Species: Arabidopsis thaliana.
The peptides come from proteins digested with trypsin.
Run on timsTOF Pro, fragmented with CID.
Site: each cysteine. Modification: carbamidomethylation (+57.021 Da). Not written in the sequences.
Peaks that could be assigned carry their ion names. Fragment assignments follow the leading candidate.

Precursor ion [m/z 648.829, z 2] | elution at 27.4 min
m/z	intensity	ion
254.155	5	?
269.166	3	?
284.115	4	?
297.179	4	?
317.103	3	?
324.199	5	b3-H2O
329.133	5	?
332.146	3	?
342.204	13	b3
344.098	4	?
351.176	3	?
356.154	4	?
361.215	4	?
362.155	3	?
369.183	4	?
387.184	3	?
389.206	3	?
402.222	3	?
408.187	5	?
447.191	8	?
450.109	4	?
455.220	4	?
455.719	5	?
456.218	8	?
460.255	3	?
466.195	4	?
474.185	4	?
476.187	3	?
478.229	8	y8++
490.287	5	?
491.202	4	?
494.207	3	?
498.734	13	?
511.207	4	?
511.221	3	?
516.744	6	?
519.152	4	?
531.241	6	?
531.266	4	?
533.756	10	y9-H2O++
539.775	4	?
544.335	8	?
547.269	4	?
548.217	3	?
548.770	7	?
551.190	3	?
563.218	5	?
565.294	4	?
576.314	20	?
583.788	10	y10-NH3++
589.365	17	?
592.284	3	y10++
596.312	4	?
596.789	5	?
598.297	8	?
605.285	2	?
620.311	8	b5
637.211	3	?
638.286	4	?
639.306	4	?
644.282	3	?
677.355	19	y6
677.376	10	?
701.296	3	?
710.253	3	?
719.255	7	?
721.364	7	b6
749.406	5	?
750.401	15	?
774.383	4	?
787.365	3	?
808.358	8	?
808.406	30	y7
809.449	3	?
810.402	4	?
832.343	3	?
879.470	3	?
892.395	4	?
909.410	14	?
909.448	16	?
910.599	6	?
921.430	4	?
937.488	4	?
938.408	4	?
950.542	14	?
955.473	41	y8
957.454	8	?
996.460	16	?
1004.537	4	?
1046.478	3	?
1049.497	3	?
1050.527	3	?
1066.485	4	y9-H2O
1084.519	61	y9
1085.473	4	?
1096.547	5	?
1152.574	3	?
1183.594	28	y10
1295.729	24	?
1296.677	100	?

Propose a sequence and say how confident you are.
LVEFMTGKEDK, probability 98%

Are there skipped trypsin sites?
Missed sites: 1, after K8.

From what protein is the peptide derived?
Large ribosomal subunit protein eL18y (RPL18B, P42791), residues 67 to 77; it is shared, with other genes numbering 1.

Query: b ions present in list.
b3, b5 and b6.